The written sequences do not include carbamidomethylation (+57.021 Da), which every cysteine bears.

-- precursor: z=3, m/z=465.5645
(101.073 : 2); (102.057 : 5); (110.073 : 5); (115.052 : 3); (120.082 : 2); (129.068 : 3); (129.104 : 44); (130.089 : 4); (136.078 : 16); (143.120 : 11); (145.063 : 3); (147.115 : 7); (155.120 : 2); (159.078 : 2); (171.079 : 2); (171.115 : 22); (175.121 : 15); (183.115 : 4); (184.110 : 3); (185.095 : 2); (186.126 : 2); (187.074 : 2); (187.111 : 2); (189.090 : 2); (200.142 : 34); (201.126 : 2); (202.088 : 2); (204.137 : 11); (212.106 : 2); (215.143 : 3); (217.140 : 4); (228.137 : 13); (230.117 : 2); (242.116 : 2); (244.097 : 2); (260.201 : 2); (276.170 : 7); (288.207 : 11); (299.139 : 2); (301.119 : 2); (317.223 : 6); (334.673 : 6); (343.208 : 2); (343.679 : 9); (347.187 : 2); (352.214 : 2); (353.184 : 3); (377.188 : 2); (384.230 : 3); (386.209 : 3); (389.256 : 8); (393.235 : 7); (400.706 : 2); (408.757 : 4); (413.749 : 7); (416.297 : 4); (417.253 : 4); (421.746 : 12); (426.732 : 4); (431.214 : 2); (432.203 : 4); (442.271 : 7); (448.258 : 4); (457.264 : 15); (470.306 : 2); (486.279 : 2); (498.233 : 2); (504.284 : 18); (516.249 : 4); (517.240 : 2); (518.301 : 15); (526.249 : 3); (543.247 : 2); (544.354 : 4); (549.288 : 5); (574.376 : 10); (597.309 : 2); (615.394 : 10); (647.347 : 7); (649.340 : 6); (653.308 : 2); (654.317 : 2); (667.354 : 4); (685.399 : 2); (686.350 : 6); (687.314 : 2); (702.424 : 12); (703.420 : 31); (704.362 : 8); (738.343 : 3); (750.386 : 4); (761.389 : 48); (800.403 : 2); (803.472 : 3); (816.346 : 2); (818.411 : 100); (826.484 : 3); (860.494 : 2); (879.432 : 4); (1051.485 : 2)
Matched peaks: 175.121 [y1], 288.207 [y2], 417.253 [y3], 504.284 [y4], 667.354 [y5], 750.386 [y6], 879.432 [y7], 1051.485 [y9], 526.249 [y9 2+], 200.142 [b2], 516.249 [b6], 486.279 [y4-H2O], 649.340 [y5-H2O], 431.214 [y7-H2O 2+], 517.240 [y9-H2O 2+], 183.115 [b2-NH3], 120.082 [b3-H2O 2+], 498.233 [b6-H2O], 102.057 [immonium E], 136.078 [immonium Y]
Plausible peptides:
* AKGSGDET(-h2o)YSELR (0.75)
* AKGSGDE(-h2o)TYSELR (0.10)
Too few site-determining ions to place the modification firmly.

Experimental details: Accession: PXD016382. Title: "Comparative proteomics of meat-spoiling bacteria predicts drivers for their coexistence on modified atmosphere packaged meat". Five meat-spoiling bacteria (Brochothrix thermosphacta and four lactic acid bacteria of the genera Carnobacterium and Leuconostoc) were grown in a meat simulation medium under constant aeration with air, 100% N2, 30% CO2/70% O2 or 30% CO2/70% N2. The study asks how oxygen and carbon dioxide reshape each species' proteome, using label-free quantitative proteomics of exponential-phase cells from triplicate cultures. Recorded for this sample: material: bacterial cells; medium: meat simulation medium; time: exponential growth phase. Enzyme: trypsin. Setup: Q Exactive HF-X, HCD.